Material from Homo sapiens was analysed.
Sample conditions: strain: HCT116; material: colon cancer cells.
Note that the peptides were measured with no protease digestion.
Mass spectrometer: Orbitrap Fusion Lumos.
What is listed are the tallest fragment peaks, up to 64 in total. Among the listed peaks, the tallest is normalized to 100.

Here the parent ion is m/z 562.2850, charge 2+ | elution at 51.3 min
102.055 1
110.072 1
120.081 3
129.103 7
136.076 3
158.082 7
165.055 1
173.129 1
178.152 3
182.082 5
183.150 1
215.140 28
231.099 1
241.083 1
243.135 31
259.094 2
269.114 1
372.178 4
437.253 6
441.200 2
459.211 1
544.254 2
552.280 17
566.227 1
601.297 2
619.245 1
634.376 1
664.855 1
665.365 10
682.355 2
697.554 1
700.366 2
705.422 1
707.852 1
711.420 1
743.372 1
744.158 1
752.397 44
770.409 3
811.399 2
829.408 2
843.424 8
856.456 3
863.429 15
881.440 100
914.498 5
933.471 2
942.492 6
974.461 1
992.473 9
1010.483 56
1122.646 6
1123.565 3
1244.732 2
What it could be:
1. IEESIDRVY (0.99)
Formula: C49H78N12O18
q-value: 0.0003
Order not shown by the fragments: none
Peak assignments:
m/z 102.055: imm. E
m/z 136.076: imm. Y
m/z 182.082: y1
m/z 215.140: a2
m/z 231.099: int. EE-CO
m/z 241.083: int. EE-H2O
m/z 243.135: b2
m/z 259.094: int. EE
m/z 372.178: b3
m/z 437.253: y3
m/z 441.200: b4-H2O
m/z 459.211: b4
m/z 552.280: y4
m/z 665.365: y5
m/z 752.397: y6
m/z 843.424: b7
m/z 863.429: y7-H2O
m/z 881.440: y7
m/z 914.498: a8
m/z 942.492: b8
m/z 992.473: y8-H2O
m/z 1010.483: y8
m/z 1123.565: parent